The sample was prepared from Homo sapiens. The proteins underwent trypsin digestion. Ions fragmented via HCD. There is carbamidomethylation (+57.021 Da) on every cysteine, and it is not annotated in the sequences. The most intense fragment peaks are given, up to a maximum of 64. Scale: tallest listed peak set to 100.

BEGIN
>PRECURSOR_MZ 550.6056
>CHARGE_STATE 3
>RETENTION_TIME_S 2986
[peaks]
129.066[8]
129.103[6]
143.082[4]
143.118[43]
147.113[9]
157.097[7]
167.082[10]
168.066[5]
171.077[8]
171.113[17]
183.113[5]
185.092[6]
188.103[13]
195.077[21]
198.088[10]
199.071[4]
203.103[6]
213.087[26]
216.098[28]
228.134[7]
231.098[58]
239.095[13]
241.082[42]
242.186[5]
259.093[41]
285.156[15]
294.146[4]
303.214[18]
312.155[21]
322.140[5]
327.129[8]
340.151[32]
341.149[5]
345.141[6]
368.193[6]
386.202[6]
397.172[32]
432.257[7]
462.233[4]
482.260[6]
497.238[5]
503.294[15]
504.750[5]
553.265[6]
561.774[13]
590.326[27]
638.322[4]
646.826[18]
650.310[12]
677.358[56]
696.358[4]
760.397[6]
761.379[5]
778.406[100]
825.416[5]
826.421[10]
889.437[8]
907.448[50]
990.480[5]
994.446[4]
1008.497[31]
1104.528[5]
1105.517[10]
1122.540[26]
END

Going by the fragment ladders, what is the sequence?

The precursor ion (m/z 550.6056, charge 3+) has a neutral mass of 1648.795 Da.

y ladder, read from the C-terminal end, beginning with water plus a proton (19.018):
y1 147.113: +128.095 = K
y2 303.214: +156.101 = R
y3 432.257: +129.043 = E
y4 503.294: +71.037 = A
y5 590.326: +87.032 = S
y6 677.358: +87.032 = S
y7 778.406: +101.048 = T
y8 907.448: +129.042 = E
y9 1008.497: +101.049 = T
y10 1122.540: +114.043 = N
Taking the last y ion from MH+ leaves 527.26 = an unread stretch

Putting the steps together: (527.26 Da)NTETSSAERK. This is not a full sequence.

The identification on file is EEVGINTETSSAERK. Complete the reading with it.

EEVGI accounts for the 527.26 gap (calc. 527.259).
Total: 1648.790 Da calculated, 1648.795 Da from the precursor.

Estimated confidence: 99%
Peak labels: 778.406 (y7) | 231.098 (a2) | 677.358 (y6) | 907.448 (y8) | 143.118 (internal GI-CO) | 241.082 (b2-H2O) | 259.093 (b2) | 397.172 (b4-H2O) | 340.151 (b3-H2O) | 1008.497 (y9) | 216.098 (internal NT) | 590.326 (y5) | 1122.540 (y10) | 646.826 (y12++) | 303.214 (y2) | 171.113 (internal GI) | 285.156 (internal GIN) | 503.294 (y4) | 188.103 (internal NT-CO) | 561.774 (y10++) | 1105.517 (y10-NH3) | 198.088 (internal NT-H2O) | 147.113 (y1) | 889.437 (y8-H2O) | 327.129 (internal NTE-H2O) | 432.257 (y3) | 157.097 (internal VG) | 228.134 (internal IN) | 345.141 (internal NTE) | 386.202 (internal GINT) | 553.265 (y10-NH3++) | 129.103 (y1-H2O) | 760.397 (y7-H2O) | 761.379 (y7-NH3) | 990.480 (y9-H2O) | 1104.528 (y10-H2O) | 504.750 (y9++) | 696.358 (y13++)